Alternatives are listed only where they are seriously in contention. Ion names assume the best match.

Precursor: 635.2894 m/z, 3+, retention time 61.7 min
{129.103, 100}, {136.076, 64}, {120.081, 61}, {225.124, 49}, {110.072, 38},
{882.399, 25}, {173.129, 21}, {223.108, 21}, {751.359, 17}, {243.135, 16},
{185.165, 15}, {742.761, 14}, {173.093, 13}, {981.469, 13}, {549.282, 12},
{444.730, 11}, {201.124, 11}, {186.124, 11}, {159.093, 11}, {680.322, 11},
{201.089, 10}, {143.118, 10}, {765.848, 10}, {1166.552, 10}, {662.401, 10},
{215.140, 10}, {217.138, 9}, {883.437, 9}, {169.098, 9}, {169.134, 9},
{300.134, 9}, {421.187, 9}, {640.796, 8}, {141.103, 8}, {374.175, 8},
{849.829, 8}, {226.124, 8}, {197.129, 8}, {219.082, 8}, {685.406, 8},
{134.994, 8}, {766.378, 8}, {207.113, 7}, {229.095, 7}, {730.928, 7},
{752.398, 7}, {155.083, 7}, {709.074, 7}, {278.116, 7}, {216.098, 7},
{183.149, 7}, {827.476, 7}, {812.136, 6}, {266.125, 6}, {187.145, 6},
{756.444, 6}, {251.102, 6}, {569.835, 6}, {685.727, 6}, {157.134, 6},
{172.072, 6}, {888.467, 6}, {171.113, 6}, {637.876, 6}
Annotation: 136.076 is Y immonium | 215.140 is a2 | 225.124 is b2-H2O | 229.095 is int NGG | 243.135 is b2 | 374.175 is b3 | 421.187 is y4 | 549.282 is y5 | 640.796 is y13^2+ | 680.322 is y6 | 751.359 is y7 | 765.848 is y15^2+ | 882.399 is y8 | 981.469 is y9 | 1166.552 is y12
Matches:
#1 [Acetyl]-SIMSYNGGAVMAMKGKNC | 99%
Modifications: acetylation on the N-terminus
Chemical formula: C78H130N22O25S4
Matched intensity: 31%
Cleavages seen: 10 of 17
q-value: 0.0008
From protein: Proteasome subunit beta type-3 (PSMB3, P49720)
Location: 2-19
Neutral mass: 1902.846 Da

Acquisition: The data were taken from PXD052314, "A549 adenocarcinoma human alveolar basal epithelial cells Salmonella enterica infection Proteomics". The study's record names Escherichia coli and Homo sapiens. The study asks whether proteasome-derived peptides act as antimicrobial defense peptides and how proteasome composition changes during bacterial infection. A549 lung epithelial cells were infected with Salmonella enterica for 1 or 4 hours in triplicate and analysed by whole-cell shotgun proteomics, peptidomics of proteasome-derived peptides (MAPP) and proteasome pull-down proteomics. Experimental condition: strain: A549; material: cells. Prep note: protease digestion skipped. Instrument: Orbitrap Exploris 480 (fragmentation by HCD).